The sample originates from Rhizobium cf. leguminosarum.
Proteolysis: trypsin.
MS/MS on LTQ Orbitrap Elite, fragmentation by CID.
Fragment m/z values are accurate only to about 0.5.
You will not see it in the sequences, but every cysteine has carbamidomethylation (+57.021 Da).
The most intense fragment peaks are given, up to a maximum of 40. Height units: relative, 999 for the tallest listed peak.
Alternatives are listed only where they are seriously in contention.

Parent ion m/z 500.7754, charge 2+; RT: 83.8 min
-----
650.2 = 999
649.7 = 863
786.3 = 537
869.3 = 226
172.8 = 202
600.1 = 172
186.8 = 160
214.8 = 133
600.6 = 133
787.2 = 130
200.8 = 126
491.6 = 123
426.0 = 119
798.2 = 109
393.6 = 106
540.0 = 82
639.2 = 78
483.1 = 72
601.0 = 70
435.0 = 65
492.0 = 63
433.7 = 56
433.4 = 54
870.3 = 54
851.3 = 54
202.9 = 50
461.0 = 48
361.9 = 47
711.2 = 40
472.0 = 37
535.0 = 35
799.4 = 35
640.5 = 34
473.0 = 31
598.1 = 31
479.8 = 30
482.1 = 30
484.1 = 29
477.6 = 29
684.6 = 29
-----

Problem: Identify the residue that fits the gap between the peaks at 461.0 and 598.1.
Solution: The gap equals 137.1 and corresponds to histidine (H), which has a residue mass of 137.1.

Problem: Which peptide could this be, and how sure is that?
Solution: DVFVHISAL
Est. probability: 99%

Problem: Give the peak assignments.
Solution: 202.9 -> y2 | 540.0 -> y5 | 639.2 -> y6 | 786.3 -> y7 | 393.6 -> y7++ | 214.8 -> b2 | 361.9 -> b3 | 461.0 -> b4 | 598.1 -> b5 | 711.2 -> b6 | 798.2 -> b7 | 869.3 -> b8 | 851.3 -> b8-H2O | 491.6 -> prec-H2O++ | 787.2 -> y7 isotope | 799.4 -> b7 isotope | 870.3 -> b8 isotope

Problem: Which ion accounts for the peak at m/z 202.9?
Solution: m/z 202.9 is y2: the last 2 residues (AL), charge 1+.

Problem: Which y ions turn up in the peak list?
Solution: y2, y5, y6 and y7.

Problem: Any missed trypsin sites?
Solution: Zero missed sites.

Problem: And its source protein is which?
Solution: Cold-shock protein (A4A59_013270, A0ACD5EYX4, Rhizobium leguminosarum), residues 27 to 35.